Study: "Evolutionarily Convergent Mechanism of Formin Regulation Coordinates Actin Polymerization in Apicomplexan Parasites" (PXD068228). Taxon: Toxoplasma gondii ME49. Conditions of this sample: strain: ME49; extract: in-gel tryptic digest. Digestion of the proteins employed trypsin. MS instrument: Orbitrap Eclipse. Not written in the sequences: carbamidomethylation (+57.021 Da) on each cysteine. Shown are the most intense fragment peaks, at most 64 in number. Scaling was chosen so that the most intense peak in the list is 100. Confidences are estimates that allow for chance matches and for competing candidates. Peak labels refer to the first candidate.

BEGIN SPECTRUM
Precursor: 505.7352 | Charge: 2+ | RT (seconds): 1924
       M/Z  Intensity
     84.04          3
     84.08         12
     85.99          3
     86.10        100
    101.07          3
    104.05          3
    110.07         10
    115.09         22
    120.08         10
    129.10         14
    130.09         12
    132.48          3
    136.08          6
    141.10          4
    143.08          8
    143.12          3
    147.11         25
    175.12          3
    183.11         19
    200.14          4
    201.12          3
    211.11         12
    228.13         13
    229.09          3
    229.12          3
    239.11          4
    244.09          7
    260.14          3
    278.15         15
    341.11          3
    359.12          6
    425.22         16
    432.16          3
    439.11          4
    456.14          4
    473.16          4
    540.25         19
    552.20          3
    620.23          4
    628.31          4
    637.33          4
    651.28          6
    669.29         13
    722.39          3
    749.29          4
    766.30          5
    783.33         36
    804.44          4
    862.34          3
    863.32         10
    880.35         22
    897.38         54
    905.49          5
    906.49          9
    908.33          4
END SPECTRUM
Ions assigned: y1 = 147.11, y2 = 278.15, y3 = 425.22, y4 = 540.25, y5 = 669.29, y6 = 783.33, y7 = 897.38, b2 = 228.13, y1-H2O = 129.10, y1-NH3 = 130.09, y2-H2O = 260.14, y5-H2O = 651.28, y7-NH3 = 880.35, b2-NH3 = 211.11, a2 = 200.14, NN internal = 229.09, NE internal = 244.09, NED-H2O internal = 341.11, NED internal = 359.12, NNED internal = 473.16, imm(E-H2O) = 84.04, imm(K-NH3) = 84.08, imm(L/I) = 86.10, imm(M) = 104.05, imm(F) = 120.08
Leading candidate: LNNEDFMK (prob. 99%)
Modified residues: none
Mass error: +1.9 ppm
Explained intensity: 71%
Bonds covered: 7 of 7
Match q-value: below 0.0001
Measured neutral mass: 1009.456 Da
Order taken from the database: none